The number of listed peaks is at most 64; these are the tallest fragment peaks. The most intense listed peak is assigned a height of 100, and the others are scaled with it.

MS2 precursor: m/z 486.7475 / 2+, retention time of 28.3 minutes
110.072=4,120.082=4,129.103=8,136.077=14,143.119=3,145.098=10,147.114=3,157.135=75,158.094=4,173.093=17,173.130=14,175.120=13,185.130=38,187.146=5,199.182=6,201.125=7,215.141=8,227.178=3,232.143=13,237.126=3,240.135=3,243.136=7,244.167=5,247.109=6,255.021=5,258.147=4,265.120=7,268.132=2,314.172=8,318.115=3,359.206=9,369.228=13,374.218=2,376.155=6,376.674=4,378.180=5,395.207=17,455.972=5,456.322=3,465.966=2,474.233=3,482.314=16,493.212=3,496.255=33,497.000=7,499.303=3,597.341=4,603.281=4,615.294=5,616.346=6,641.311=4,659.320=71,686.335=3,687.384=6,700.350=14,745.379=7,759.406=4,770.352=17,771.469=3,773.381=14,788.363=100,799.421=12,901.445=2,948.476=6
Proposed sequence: ALEYTYGR, probability 0.99
Mods: none
Theoretical neutral mass: 971.4712 Da
Precursor error: +9.5 ppm
Bonds covered: 7 of 7
Order not fixed by the main ion series: none
What each peak is:
m/z 788.363: y6+
m/z 157.135: a2+
m/z 659.320: y5+
m/z 185.130: b2+
m/z 496.255: y4+
m/z 770.352: y6-H2O+
m/z 395.207: y3+
m/z 136.077: imm(Y)
m/z 232.143: y2+
m/z 175.120: y1+
m/z 314.172: b3+
m/z 215.141: int(LE-CO)
m/z 243.136: int(LE)
m/z 265.120: int(YT)
m/z 247.109: int(YT-H2O)
m/z 378.180: y3-NH3+
m/z 158.094: y1-NH3+
m/z 641.311: y5-H2O+
m/z 237.126: int(YT-CO)
m/z 901.445: y7+

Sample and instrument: Organism of origin: Homo sapiens. The technique used to fragment the peptides was HCD.